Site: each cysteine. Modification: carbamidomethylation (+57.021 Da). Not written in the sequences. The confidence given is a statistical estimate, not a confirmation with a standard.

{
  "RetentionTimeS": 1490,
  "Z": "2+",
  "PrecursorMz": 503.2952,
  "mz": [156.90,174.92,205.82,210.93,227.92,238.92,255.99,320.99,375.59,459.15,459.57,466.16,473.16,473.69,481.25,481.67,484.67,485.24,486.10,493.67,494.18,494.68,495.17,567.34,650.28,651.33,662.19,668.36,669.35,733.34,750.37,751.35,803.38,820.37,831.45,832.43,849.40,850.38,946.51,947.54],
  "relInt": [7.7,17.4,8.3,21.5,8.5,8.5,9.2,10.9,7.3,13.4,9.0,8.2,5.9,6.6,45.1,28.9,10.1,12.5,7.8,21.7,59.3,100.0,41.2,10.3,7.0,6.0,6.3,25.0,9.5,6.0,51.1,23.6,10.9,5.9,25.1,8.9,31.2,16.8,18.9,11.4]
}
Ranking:
- RVPLTTYR (prob. 99%)
PTMs: none
Monoisotopic mass: 1004.5767 Da
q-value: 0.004
Measured neutral mass: 1004.576 Da
Stretches of unproven order: P3-L4
Labelled peaks: 255.99: b2; 375.59: y6^2; 466.16: b4; 494.68: prec-H2O^2; 567.34: b5; 650.28: b6-H2O; 668.36: b6; 669.35: b6+i; 733.34: y6-NH3; 750.37: y6; 751.35: y6+i; 831.45: b7; 849.40: y7; 850.38: y7+i

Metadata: The sample originates from Rhizobium cf. leguminosarum. Proteolysis: trypsin. Fragment spectra were generated by CID and measured on LTQ Orbitrap Elite. Fragments were measured at unit resolution, so match them within 0.5 m/z.